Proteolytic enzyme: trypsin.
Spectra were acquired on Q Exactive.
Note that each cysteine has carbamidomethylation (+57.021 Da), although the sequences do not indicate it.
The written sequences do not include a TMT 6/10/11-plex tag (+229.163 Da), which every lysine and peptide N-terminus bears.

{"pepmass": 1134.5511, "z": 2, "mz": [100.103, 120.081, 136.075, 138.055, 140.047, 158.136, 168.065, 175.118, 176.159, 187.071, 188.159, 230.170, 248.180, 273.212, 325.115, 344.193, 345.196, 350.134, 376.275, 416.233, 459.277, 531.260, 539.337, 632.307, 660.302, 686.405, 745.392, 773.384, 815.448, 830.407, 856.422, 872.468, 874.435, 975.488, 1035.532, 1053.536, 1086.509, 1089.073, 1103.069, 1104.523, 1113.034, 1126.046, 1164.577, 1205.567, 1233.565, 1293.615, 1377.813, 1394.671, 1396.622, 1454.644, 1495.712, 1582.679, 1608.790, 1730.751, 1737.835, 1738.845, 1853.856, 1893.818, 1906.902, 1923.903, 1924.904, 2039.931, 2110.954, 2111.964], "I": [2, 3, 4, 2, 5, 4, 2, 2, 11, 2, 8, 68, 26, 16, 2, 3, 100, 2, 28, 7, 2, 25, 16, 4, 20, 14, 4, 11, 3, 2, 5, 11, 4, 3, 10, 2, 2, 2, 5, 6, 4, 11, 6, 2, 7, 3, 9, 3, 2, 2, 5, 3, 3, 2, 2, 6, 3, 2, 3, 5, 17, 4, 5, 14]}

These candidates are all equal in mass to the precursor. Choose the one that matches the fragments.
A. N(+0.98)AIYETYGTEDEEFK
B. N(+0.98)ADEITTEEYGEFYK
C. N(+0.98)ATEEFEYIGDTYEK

Option B.

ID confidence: very high
Peaks accounted for: 376.275 -> y1, 539.337 -> y2, 686.405 -> y3, 815.448 -> y4, 872.468 -> y5, 1035.532 -> y6, 1164.577 -> y7, 1293.615 -> y8, 1394.671 -> y9, 1495.712 -> y10, 1608.790 -> y11, 1737.835 -> y12, 1923.903 -> y14, 345.196 -> b1, 416.233 -> b2, 531.260 -> b3, 660.302 -> b4, 773.384 -> b5, 874.435 -> b6, 975.488 -> b7, 1104.523 -> b8, 1233.565 -> b9, 1396.622 -> b10, 1582.679 -> b12, 856.422 -> b6-H2O, 1086.509 -> b8-H2O, 632.307 -> a4, 745.392 -> a5, 1205.567 -> a9, 187.071 -> int. AD, 350.134 -> int. EYG, 120.081 -> immonium F, 136.075 -> immonium Y, 230.170 -> whole tag